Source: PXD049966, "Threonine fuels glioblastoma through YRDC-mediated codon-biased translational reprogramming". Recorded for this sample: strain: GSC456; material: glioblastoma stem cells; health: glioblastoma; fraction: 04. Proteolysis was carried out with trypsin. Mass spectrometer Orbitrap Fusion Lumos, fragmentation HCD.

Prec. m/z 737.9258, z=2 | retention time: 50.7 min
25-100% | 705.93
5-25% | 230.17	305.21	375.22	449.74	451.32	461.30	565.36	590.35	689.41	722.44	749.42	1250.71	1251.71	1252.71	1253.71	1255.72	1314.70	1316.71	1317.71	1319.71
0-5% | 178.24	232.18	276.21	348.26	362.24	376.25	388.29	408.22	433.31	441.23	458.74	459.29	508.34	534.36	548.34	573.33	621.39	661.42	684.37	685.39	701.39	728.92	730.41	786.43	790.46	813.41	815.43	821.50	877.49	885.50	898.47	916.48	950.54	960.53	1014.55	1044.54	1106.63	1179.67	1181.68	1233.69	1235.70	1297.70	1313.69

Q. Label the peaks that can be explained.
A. whole tag (305.21) | b1 (362.24) | a2 (433.31) | y1 (451.32) | b2 (461.30) | y2-CH4SO (534.36) | b3 (590.35) | y3-CH4SO (621.39) | a4 (661.42) | y3 (685.39) | b4 (689.41) | precursor-CH4SO^2+ (705.93) | y4-CH4SO (722.44) | precursor-H2O^2+ (728.92) | y4 (786.43) | b5 (790.46) | y5-CH4SO (821.50) | b6 (877.49) | y5 (885.50) | y6-CH4SO (950.54) | b7-CH4SO (960.53) | y6 (1014.55)

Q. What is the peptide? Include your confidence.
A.
1. [TMTpro]-GVEVTSM[Oxidation]K[TMTpro] (prob. 0.99)

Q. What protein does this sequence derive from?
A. Long-chain-fatty-acid--CoA ligase 1 (ACSL1, P33121), residues 242 to 249.

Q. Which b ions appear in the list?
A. b1, b2, b3, b4, b5 and b6.

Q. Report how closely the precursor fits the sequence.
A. The mass error is +0.8 ppm, as the calculated m/z is 737.9252.

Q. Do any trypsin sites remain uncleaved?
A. Zero.